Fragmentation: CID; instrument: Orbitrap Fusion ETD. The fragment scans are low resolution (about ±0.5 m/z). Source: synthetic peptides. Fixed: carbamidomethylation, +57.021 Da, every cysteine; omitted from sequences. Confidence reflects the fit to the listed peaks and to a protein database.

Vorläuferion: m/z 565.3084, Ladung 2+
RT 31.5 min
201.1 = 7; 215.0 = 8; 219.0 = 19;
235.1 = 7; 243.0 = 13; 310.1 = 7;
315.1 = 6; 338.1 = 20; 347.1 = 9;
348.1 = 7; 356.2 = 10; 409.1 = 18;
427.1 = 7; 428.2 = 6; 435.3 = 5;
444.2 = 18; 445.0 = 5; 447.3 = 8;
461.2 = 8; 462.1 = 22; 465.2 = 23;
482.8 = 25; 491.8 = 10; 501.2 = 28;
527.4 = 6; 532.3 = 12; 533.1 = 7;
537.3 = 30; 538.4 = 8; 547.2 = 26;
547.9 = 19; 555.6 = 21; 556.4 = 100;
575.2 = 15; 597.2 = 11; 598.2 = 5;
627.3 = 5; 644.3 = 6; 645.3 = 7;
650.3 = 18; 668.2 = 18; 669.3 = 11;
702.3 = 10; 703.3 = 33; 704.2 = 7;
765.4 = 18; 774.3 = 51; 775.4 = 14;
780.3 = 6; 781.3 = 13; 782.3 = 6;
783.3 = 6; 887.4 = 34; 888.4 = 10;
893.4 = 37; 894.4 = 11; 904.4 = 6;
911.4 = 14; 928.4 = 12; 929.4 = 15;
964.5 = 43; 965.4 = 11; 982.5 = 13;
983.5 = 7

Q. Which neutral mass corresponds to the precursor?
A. That works out to 1128.602 Da: (m/z − 1.00728) × 2.

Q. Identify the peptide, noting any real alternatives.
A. ELIAKLDQAE
Certainty: confident

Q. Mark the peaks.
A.
- p-H2O++, 556.4
- y7, 774.3
- b9-H2O, 964.5
- b8-H2O, 893.4
- y8, 887.4
- y6, 703.3
- b5-H2O, 537.3
- y4, 462.1
- b3-H2O, 338.1
- y2, 219.0
- b6-H2O, 650.3
- b6, 668.2
- b4-H2O, 409.1
- b7-H2O, 765.4
- y5, 575.2
- y7 iso1, 775.4
- b8, 911.4
- b9, 982.5
- b2, 243.0
- b9++ or y9-H2O++, 491.8
- y8 iso1, 888.4
- b3, 356.2
- y3, 347.1
- b5-H2O iso1, 538.4
- a2, 215.0
- b4, 427.1
- y2-H2O, 201.1
- y6 iso1, 704.2
- b7, 783.3

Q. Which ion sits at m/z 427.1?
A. What appears at m/z 427.1 is b4, namely the first 4 residues (ELIA), charge 1+.

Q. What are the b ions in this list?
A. b2, b3, b4, b6, b7, b8 and b9.

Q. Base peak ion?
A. What appears at m/z 556.4 is p-H2O++, namely the whole peptide after loss of water.